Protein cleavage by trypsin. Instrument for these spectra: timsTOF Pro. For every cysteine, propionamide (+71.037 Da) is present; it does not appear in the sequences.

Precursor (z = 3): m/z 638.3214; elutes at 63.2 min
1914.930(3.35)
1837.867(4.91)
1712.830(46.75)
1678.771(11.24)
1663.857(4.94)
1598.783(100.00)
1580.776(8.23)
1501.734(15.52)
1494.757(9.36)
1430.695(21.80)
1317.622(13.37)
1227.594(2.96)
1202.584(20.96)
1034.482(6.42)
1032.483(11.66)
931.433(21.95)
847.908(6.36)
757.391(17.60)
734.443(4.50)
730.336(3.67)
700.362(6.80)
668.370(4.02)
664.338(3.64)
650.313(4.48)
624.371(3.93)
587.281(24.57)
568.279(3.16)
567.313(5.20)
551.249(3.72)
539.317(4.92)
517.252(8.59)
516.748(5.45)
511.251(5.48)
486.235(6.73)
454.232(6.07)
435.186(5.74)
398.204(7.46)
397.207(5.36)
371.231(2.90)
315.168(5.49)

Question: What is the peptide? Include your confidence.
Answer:
  SLNPALDGLTCGLTSHDK 0.99

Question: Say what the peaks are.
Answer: 315.168 b3, 397.207 int PALD, 454.232 int PALDG, 486.235 y4, 516.748 y9++, 567.313 int PALDGL, 587.281 y5, 650.313 y12-H2O++, 700.362 y6, 757.391 y7, 847.908 y16-H2O++, 931.433 y8, 1032.483 y9, 1202.584 y11, 1317.622 y12, 1430.695 y13, 1501.734 y14, 1580.776 y15-H2O, 1598.783 y15, 1712.830 y16